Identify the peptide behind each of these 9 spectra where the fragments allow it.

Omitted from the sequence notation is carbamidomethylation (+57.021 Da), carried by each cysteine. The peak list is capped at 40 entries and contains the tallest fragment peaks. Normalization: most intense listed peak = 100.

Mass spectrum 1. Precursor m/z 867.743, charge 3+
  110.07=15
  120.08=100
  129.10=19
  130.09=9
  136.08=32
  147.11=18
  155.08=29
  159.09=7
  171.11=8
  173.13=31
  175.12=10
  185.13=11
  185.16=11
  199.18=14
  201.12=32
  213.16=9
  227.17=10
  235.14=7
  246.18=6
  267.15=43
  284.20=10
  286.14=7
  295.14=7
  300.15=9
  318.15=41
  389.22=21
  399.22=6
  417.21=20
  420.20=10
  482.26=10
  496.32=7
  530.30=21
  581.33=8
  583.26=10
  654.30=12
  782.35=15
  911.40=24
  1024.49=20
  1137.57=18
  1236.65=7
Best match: FFPGYVLIEM(+15.99)DM(+15.99)NDNTWHLVK (0.55); else none of these (0.45)
Observed mass: 2600.207 Da
Peak assignments:
| m/z | ion |
|---|---|
| 110.07 | immonium H |
| 120.08 | immonium F |
| 129.10 | y1-H2O |
| 130.09 | y1-NH3 |
| 136.08 | immonium Y |
| 147.11 | y1 |
| 159.09 | immonium W |
| 246.18 | y2 |
| 267.15 | a2 |
| 295.14 | b2 |
| 318.15 | int(PGY) |
| 417.21 | int(PGYV) |
| 496.32 | y4 |
| 530.30 | int(PGYVL) |

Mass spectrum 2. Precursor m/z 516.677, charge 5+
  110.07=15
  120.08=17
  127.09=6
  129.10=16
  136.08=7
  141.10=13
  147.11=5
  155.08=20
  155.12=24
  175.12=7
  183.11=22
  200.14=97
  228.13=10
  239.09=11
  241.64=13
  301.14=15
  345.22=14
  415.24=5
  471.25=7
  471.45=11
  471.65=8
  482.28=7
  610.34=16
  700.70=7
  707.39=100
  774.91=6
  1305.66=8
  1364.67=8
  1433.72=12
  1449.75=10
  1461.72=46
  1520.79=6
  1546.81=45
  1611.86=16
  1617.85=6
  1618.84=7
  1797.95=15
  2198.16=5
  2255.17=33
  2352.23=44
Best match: no peptide assigned
Observed mass: 2578.349 Da

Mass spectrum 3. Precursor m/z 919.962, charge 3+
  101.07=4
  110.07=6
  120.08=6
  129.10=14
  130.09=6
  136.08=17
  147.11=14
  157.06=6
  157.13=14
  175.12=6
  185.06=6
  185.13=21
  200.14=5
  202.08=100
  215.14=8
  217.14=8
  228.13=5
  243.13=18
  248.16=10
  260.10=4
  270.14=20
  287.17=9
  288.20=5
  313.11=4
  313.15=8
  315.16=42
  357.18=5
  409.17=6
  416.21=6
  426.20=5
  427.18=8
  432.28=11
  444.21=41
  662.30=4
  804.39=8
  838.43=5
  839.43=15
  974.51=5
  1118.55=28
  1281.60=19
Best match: unknown
Observed mass: 2756.864 Da

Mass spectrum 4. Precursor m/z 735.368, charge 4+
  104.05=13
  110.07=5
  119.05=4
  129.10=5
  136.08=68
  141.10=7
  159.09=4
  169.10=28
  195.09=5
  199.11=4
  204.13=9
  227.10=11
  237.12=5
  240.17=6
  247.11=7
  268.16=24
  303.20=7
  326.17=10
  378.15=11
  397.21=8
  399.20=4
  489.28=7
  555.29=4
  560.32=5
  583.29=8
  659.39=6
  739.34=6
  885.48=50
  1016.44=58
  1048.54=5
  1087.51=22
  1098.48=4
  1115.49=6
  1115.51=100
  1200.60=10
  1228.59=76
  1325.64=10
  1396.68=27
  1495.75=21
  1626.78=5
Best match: no peptide assigned
Observed mass: 2937.443 Da

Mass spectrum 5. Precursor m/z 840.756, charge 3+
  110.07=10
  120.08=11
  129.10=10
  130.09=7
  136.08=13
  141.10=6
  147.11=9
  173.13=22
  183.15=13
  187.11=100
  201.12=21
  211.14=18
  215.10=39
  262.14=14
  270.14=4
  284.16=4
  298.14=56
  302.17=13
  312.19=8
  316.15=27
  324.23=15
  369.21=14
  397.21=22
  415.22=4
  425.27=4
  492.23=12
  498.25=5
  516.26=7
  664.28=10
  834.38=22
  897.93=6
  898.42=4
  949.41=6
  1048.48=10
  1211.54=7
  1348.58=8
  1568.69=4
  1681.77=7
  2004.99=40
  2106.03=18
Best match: no confident match
Observed mass: 2519.246 Da

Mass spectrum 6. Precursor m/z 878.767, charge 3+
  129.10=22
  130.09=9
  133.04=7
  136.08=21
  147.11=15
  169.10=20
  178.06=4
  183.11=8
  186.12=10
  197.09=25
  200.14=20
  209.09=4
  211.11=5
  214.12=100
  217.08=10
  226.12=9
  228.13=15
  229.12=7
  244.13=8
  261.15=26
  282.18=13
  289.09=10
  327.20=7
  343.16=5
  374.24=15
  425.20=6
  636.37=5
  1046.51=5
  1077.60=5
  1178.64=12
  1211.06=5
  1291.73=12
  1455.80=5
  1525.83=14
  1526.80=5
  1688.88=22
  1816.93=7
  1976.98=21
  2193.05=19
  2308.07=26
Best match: unknown
Observed mass: 2633.279 Da

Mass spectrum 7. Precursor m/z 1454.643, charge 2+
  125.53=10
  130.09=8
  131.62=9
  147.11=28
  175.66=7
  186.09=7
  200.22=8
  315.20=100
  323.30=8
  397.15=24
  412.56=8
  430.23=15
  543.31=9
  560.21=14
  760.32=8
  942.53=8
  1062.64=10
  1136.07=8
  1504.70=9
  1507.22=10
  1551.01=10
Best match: GGQGNYGYNAATGEYGDMLEM(+15.99)GILDPAK (0.35); else GGQGNYGYNAATGEYGDM(+15.99)LEMGILDPAK (0.25); else none of these (0.40)
The site of the modification is ambiguous.
Observed mass: 2907.271 Da
Peak assignments for the leading candidate:
| m/z | ion |
|---|---|
| 130.09 | y1-NH3 |
| 147.11 | y1 |
| 186.09 | int(GQ) |
| 315.20 | y3 |
| 397.15 | b5-NH3 |
| 430.23 | y4 |
| 543.31 | y5 |
| 560.21 | b6-NH3 |

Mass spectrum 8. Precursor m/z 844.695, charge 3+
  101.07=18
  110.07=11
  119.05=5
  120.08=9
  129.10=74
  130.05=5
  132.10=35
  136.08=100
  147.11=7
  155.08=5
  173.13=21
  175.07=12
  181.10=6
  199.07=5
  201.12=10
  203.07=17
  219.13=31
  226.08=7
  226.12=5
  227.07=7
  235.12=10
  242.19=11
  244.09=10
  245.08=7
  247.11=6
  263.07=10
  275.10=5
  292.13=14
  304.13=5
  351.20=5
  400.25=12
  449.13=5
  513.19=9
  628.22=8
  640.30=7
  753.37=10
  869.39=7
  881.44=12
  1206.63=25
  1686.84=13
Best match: IKPDNADDYQGLM(+15.99)DADEYQDSI (0.60); else none of these (0.40)
Observed mass: 2531.063 Da
Peak assignments:
| m/z | ion |
|---|---|
| 101.07 | immonium Q |
| 132.10 | y1 |
| 136.08 | immonium Y |
| 201.12 | y2-H2O |
| 219.13 | y2 |
| 242.19 | b2 |
| 449.13 | int(M(+15.99)DAD) |
| 513.19 | int(PDNAD) |
| 869.39 | b8 |

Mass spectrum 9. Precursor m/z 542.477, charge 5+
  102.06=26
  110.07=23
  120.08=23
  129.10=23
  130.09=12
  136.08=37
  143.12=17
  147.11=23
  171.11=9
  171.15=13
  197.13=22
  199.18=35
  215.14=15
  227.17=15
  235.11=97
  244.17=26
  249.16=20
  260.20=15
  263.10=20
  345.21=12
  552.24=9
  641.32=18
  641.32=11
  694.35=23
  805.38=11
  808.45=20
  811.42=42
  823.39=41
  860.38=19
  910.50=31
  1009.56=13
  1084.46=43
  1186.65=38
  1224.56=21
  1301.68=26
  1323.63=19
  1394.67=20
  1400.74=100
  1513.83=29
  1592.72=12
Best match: EIEEAIGHHPEVAESAVVGIHDELK (0.90)
Bond coverage: 6 of 24
Observed mass: 2707.349 Da
Peak assignments:
| m/z | ion |
|---|---|
| 102.06 | a1 |
| 110.07 | immonium H |
| 129.10 | y1-H2O |
| 130.09 | y1-NH3 |
| 147.11 | y1 |
| 215.14 | a2 |
| 260.20 | y2 |
| 641.32 | y5 |
| 811.42 | y7 |
| 910.50 | y8 |
| 1009.56 | y9 |
| 1224.56 | b11-H2O |
| 1323.63 | b12-H2O |
| 1394.67 | b13-H2O |

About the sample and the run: Digestion was done with trypsin. Instrument = Q Exactive. These are deconvoluted peaks, so an ion of higher charge, the precursor included, can appear at its 1+ m/z.